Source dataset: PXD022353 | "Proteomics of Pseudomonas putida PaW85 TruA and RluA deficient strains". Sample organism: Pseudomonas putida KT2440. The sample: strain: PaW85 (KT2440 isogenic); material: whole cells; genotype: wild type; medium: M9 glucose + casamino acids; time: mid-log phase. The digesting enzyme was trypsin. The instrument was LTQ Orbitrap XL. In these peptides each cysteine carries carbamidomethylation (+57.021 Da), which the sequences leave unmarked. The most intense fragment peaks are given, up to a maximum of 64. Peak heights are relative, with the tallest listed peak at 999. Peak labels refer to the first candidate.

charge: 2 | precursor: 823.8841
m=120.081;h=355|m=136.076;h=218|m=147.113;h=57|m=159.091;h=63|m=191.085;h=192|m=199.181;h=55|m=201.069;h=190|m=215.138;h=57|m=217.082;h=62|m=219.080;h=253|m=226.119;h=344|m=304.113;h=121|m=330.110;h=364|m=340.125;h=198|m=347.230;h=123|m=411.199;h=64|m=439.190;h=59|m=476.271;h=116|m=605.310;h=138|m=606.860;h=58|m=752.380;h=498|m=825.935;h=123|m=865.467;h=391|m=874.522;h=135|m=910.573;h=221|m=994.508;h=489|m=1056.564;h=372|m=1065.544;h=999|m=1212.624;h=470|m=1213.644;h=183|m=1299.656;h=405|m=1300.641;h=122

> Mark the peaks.
y1 +K at 147.11; y3 +SL at 347.23; y4 +E at 476.27; y5 +E at 605.31; y6 +F at 752.38; y7 +L at 865.47; y8 +E at 994.51; y9 +A at 1065.54; y10 +F at 1212.62; y11 +S at 1299.66; b2 +MS at 219.08; b2-H2O at 201.07; b3-H2O at 330.11; a2 at 191.09; internal-SE at 217.08; internal-SES at 304.11; F immonium at 120.08

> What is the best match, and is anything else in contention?
MSESFAELFEESLK, probability 99%